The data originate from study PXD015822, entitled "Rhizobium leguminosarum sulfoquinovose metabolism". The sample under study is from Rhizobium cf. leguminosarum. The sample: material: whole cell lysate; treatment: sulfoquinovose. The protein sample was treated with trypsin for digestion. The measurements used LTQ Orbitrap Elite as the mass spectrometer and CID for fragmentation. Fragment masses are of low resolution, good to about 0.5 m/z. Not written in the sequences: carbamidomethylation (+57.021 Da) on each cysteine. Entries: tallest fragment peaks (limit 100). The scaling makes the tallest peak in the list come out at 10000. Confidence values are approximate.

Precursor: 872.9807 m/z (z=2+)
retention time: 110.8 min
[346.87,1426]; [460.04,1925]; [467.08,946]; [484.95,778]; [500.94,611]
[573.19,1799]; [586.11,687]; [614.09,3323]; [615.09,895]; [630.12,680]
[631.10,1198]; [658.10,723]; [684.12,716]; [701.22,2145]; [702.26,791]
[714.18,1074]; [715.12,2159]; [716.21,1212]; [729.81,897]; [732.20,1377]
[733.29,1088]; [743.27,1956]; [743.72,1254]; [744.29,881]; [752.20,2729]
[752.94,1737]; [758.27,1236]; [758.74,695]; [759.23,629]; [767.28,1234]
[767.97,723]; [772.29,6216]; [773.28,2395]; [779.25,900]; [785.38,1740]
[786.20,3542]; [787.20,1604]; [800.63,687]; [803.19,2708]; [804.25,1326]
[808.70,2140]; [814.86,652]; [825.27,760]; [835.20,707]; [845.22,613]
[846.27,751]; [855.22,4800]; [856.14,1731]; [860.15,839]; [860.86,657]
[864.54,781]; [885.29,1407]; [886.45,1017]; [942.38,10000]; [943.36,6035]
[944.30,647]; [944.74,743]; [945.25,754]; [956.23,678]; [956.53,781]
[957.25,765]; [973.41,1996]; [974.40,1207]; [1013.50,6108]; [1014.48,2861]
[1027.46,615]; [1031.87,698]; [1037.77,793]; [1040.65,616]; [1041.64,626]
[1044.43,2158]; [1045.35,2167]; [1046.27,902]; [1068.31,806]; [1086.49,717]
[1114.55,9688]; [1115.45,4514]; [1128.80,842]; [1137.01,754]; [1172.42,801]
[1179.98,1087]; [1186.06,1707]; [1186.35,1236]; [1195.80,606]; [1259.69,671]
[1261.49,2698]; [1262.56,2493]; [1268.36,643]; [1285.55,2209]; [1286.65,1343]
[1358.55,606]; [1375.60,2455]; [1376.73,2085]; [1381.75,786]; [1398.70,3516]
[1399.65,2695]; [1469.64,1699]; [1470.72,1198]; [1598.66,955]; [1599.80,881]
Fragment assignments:
460.04,y4
573.19,y5
701.22,y6
772.29,y7
885.29,y8
942.38,y9
1013.50,y10
1114.55,y11
1261.49,y12
1375.60,y13
752.20,y14^2
631.10,b6
732.20,b7
803.19,b8
860.15,b9
973.41,b10
1044.43,b11
1172.42,b12
1285.55,b13
1398.70,b14
1469.64,b15
1598.66,b16
1358.55,y13-NH3
467.08,b5-NH3
614.09,b6-NH3
714.18,b7-H2O
715.12,b7-NH3
786.20,b8-NH3
1027.46,b11-NH3
615.09,b6-NH3 iso1
702.26,y6 iso1
716.21,b7-NH3 iso1
773.28,y7 iso1
787.20,b8-NH3 iso1
804.25,b8 iso1
886.45,y8 iso1
943.36,y9 iso1
974.40,b10 iso1
1014.48,y10 iso1
1115.45,y11 iso1
1262.56,y12 iso1
1286.65,b13 iso1
1376.73,y13 iso1
1399.65,b14 iso1
1470.72,b15 iso1
1599.80,b16 iso1
Top candidate: GAIQNFTAGLAQLLAEK, 0.99
Modifications: none
Monoisotopic mass: 1743.9519 Da
Precursor error: -2.9 ppm
Residues whose order the peaks leave open: G1-I3